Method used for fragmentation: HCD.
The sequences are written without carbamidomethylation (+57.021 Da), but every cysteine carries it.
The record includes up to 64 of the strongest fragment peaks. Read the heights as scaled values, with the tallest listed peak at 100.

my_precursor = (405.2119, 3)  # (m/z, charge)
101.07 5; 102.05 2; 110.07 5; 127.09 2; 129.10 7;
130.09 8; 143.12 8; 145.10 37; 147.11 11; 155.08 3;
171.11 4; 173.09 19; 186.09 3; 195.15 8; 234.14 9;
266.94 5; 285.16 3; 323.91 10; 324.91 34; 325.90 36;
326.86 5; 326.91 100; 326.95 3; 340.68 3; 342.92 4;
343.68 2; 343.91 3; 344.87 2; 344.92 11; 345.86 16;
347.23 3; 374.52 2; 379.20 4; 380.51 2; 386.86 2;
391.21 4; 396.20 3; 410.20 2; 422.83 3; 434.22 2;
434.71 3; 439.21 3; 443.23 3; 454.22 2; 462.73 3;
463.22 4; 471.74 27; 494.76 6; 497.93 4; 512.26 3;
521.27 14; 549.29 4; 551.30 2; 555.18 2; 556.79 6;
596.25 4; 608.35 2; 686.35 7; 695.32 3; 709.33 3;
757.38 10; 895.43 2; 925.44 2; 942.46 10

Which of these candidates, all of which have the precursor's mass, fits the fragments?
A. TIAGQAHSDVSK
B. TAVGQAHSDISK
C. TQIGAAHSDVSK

Choice B (TAVGQAHSDISK). Looking at matched b and y ions, we get 3 for A, 14 for B and 3 for C.

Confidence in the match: 0.99
Fragment ions:
101.07 imm. Q
110.07 imm. H
129.10 y1-H2O
130.09 y1-NH3
145.10 a2
147.11 y1
155.08 b2-H2O
173.09 b2
234.14 y2
285.16 internal VGQ
343.68 y6++
347.23 y3
379.20 y7++
434.22 y8-H2O++
434.71 y8-NH3++
443.23 y8++
462.73 y9-H2O++
463.22 y9-NH3++
471.74 y9++
512.26 y10-H2O++
521.27 y10++
549.29 y5
556.79 y11++
686.35 y6
757.38 y7
925.44 y9-NH3
942.46 y9